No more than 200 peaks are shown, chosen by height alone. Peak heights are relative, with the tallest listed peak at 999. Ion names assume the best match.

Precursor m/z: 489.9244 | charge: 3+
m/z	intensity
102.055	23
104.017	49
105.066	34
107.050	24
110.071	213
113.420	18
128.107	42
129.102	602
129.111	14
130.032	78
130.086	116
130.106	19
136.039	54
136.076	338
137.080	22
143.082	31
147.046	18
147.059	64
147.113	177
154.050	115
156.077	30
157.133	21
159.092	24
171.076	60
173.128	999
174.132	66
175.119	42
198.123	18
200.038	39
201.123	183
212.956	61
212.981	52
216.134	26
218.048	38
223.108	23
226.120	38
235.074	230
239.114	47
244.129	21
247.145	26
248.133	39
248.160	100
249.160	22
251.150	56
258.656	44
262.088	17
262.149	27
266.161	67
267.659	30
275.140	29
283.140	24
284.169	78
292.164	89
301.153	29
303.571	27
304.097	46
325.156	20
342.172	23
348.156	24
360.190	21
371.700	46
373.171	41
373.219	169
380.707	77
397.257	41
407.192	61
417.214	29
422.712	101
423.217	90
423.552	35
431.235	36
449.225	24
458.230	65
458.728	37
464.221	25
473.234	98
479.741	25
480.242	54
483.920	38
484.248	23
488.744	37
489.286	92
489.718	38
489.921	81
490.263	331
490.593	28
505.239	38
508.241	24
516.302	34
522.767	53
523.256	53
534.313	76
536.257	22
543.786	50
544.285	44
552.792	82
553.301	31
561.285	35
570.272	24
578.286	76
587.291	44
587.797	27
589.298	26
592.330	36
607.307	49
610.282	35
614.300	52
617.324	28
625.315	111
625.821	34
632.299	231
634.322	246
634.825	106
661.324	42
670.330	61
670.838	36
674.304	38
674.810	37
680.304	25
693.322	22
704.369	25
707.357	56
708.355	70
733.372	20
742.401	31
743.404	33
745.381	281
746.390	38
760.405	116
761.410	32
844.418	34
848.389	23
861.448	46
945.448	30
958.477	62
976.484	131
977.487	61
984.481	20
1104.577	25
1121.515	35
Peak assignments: 102.055 [imm(E)]; 110.071 [imm(H)]; 129.102 [y1-H2O]; 130.086 [y1-NH3]; 136.076 [imm(Y)]; 137.080 [imm(Y) 13C]; 147.113 [y1]; 173.128 [a2]; 174.132 [a2 13C]; 201.123 [b2]; 216.134 [int KD-CO]; 244.129 [int KD]; 251.150 [int HL]; 266.161 [y2-H2O]; 267.659 [y4²⁺]; 284.169 [y2]; 292.164 [int YK]; 371.700 [y6-H2O²⁺]; 380.707 [y6²⁺]; 397.257 [y3]; 407.192 [int YKD]; 422.712 [y7-NH3²⁺]; 423.217 [y10³⁺]; 423.552 [y10³⁺ 13C]; 431.235 [y7²⁺]; 479.741 [y8-H2O²⁺]; 483.920 [p-H2O³⁺]; 484.248 [p-NH3³⁺]; 489.921 [p³⁺]; 508.241 [int YKDT]; 516.302 [y4-H2O]; 534.313 [y4]; 536.257 [b9²⁺]; 543.786 [y9-H2O²⁺]; 544.285 [y9-H2O²⁺ 13C]; 552.792 [y9²⁺]; 589.298 [b5-H2O]; 607.307 [b5]; 614.300 [int PEHLH]; 625.315 [y10-H2O²⁺]; 625.821 [y10-H2O²⁺ 13C]; 634.322 [y10²⁺]; 634.825 [y10²⁺ 13C]; 661.324 [b11²⁺]; 708.355 [b6]; 742.401 [y6-H2O]; 760.405 [y6]; 761.410 [y6 13C]; 844.418 [y7-NH3]; 861.448 [y7]; 958.477 [y8-H2O]; 976.484 [y8]; 977.487 [y8 13C]; 1104.577 [y9]
Best candidate: SIYKDTPEHLHK - 0.99
Molecular formula: C66H102N18O20
Monoisotopic mass: 1466.7518 Da
Cleavages seen: 9 of 11
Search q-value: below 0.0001
Protein match: Endoribonuclease LACTB2 (LACTB2, Q1LZ83)
Position in protein: 244-255
Residues the ladder does not order: S1-I2, P7-E8

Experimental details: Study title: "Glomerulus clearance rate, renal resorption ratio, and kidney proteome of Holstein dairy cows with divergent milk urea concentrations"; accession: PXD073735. Species of origin: Bos taurus. Conditions of this sample: strain: German Holstein; material: kidney cortex and medulla; medium: total mixed ration, 15% crude protein. Enzyme: trypsin. Run on Q Exactive HF.